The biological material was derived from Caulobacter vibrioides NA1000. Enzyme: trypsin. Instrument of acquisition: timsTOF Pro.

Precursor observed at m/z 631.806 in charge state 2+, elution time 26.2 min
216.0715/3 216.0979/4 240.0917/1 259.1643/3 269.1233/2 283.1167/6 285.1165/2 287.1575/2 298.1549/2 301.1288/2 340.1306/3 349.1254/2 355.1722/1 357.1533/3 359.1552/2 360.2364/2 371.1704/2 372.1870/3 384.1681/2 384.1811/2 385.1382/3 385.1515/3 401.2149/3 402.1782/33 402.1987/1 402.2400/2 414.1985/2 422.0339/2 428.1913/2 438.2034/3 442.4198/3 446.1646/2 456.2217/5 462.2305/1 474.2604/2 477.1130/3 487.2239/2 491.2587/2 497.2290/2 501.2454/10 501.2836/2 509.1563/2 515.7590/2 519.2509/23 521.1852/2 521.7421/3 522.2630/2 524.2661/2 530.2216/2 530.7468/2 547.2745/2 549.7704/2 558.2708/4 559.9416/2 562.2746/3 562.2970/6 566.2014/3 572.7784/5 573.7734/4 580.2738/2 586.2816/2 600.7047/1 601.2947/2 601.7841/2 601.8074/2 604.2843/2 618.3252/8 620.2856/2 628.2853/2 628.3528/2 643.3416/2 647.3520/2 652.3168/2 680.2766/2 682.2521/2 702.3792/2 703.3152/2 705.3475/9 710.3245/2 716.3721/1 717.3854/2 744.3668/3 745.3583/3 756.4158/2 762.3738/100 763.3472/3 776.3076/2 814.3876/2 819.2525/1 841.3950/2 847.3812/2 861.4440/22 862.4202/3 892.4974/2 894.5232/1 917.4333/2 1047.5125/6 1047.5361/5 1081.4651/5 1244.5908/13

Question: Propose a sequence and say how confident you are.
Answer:
* TNWVGSVGETGR | very high

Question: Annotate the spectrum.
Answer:
y4+ 462.2305
y5+ 519.2509
y6+ 618.3252
y7+ 705.3475
y8+ 762.3738
y9+ 861.4440
y10+ 1047.5125
y10++ 524.2661
b2+ 216.0979
b3+ 402.1782
b4+ 501.2454
b5+ 558.2708
b7+ 744.3668
y6-NH3+ 601.2947
y10-NH3++ 515.7590
y11-NH3++ 572.7784
b3-H2O+ 384.1681
b3-NH3+ 385.1515
a7+ 716.3721
internal NW 301.1288

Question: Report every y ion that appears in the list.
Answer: y4, y5, y6, y7, y8, y9 and y10.

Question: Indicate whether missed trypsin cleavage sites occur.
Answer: Count: 0.

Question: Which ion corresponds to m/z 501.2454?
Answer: m/z: 501.2454 | Ion: b4+ | Description: the first 4 residues (TNWV), charge 1+